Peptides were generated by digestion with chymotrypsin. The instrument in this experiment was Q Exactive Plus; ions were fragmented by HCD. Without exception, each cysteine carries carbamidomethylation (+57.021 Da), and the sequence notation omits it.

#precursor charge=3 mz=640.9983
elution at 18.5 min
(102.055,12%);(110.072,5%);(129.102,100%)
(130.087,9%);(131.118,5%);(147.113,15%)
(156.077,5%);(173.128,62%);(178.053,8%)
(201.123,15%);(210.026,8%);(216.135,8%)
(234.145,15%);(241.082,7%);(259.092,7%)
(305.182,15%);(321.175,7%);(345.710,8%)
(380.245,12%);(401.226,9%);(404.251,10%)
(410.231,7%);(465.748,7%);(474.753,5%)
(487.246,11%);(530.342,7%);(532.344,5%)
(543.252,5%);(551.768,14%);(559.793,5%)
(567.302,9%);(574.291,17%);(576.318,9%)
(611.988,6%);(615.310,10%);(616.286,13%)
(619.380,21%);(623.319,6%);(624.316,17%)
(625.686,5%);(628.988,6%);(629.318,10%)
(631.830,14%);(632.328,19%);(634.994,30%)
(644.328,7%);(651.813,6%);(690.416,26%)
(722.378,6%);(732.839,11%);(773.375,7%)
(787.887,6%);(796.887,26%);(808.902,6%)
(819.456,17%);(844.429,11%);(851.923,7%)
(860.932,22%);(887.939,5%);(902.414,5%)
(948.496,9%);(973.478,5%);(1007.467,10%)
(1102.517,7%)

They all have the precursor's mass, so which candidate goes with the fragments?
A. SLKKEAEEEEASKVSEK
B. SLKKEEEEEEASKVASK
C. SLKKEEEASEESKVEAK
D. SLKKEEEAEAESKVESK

Select B (SLKKEEEEEEASKVASK).

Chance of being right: 99%
Ion assignments:
147.113	y1
234.145	y2
305.182	y3
404.251	y4
532.344	y5
619.380	y6
690.416	y7
345.710	y7^2
819.456	y8
410.231	y8^2
948.496	y9
474.753	y9^2
732.839	y13^2
796.887	y14^2
860.932	y15^2
574.291	y15^3
611.988	y16^3
201.123	b2
973.478	b8
487.246	b8^2
1102.517	b9
551.768	b9^2
616.286	b10^2
651.813	b11^2
808.902	b14^2
887.939	b16^2
129.102	y1-H2O
130.087	y1-NH3
216.135	y2-H2O
401.226	y8-H2O^2
465.748	y9-H2O^2
787.887	y14-H2O^2
851.923	y15-H2O^2
543.252	b9-NH3^2
173.128	a2
634.994	parent-H2O^3
241.082	int. EE-H2O
259.092	int. EE
102.055	imm. E